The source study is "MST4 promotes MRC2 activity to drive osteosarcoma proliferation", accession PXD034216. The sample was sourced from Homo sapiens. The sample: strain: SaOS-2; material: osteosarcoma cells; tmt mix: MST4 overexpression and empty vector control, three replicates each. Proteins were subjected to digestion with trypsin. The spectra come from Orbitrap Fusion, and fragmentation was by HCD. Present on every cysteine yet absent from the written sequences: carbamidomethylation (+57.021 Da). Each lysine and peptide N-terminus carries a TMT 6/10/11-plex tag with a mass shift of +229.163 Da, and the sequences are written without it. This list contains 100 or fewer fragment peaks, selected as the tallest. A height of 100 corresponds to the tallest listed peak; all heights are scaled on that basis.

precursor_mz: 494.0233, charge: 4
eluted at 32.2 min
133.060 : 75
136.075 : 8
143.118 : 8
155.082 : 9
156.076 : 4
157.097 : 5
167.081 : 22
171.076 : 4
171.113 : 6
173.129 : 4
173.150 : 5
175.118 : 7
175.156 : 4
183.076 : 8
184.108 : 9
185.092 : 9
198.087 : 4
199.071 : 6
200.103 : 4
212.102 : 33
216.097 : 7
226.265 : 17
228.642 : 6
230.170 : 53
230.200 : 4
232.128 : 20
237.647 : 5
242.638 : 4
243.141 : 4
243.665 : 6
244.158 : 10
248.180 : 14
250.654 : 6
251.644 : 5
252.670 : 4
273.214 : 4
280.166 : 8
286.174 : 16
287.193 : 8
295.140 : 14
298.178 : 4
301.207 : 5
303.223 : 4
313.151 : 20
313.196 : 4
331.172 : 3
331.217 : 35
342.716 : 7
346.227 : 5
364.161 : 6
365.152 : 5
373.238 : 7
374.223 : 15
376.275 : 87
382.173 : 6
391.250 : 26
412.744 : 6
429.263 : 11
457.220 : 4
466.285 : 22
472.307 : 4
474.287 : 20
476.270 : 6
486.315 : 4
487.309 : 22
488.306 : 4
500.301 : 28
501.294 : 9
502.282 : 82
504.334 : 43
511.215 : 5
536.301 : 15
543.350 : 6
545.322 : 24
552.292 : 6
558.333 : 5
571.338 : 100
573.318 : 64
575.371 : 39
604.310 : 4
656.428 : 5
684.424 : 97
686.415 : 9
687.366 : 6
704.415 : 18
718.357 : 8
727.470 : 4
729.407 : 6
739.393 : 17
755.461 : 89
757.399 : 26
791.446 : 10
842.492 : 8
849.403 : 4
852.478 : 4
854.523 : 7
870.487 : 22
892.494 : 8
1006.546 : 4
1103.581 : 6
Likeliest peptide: GSQAPSLPNTSEAQK (confident, 99%)
PTMs: only the fixed ones
Molecular formula: C78[13C]8H143N21[15N]2O29
Calculated monoisotopic mass: 1972.0631 Da
Share of listed intensity explained: 41%
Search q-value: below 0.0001
Order not fixed by the main ion series: P5-S6, P8-N9
Marked peaks:
* 376.275 = y1
* 502.282 = b3
* 573.318 = b4
* 230.170 = tag ion
* 504.334 = y2
* 575.371 = y3
* 757.399 = b6
* 545.322 = a4
* 487.309 = y2-NH3
* 870.487 = b7
* 313.151 = int. PNT
* 474.287 = a3
* 704.415 = y4
* 739.393 = b6-H2O
* 374.223 = b2
* 295.140 = int. PNT-H2O
* 791.446 = y5
* 244.158 = y2-NH3^2
* 280.166 = int. PSL-H2O
* 287.193 = b1
* 842.492 = a7
* 892.494 = y6
* 552.292 = y8^2
* 1103.581 = y8
* 729.407 = a6
* 346.227 = a2
* 852.478 = b7-H2O
* 298.178 = int. PSL
* 252.670 = y2^2